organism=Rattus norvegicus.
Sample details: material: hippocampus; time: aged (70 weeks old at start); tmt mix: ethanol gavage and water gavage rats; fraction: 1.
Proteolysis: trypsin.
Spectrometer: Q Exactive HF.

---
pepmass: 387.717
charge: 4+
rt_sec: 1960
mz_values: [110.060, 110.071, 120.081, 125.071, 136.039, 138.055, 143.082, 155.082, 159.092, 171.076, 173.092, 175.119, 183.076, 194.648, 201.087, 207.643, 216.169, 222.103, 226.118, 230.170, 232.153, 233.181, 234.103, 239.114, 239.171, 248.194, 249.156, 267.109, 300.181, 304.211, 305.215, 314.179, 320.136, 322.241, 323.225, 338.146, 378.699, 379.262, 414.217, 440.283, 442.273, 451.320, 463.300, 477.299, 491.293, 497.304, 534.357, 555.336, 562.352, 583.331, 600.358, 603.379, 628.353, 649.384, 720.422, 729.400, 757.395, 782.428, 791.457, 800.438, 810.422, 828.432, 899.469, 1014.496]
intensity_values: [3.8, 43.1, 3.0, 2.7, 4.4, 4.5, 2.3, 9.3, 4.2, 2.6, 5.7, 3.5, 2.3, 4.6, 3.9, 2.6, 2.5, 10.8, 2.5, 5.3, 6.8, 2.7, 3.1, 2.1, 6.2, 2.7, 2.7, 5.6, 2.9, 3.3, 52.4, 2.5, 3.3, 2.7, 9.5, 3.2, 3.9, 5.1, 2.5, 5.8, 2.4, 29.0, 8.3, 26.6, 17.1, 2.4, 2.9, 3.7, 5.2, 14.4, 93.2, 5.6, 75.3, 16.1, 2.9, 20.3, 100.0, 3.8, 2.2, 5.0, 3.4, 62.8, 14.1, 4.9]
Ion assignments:
y1 +K(tmtpro)	451.320
y2 +T(-h2o)	534.357
y3 +D	649.384
y4 +A	720.422
y5 +A	791.457
b1 +(tmtpro)-W	491.293
b2 +H	628.353
b3 +E	757.395
b4 +A	828.432
b5 +A	899.469
b6 +D	1014.496
b4-H2O	810.422
a1	463.300
a2	600.358
a3	729.400
a4	800.438
int(AA)	143.082
int(EA-CO)	173.092
int(EA-H2O)	183.076
int(EA)	201.087
int(HE-CO)	239.114
int(HE)	267.109
int(HEA-H2O)	320.136
int(HEA)	338.146
imm(H)	110.071
imm(W)	159.092
cleaved tag	305.215
Top hit: (tmtpro)-WHEAADT(-h2o)K(tmtpro), highly likely
Elemental formula: C58[13C]14H108N14[15N]4O19
Monoisotopic mass: 1546.8389 Da
Explained intensity: 76%
Bond coverage: 7 of 7
Source protein: Dihydropyrimidinase-related protein 1 (Crmp1, Q62950)
Location: 123-130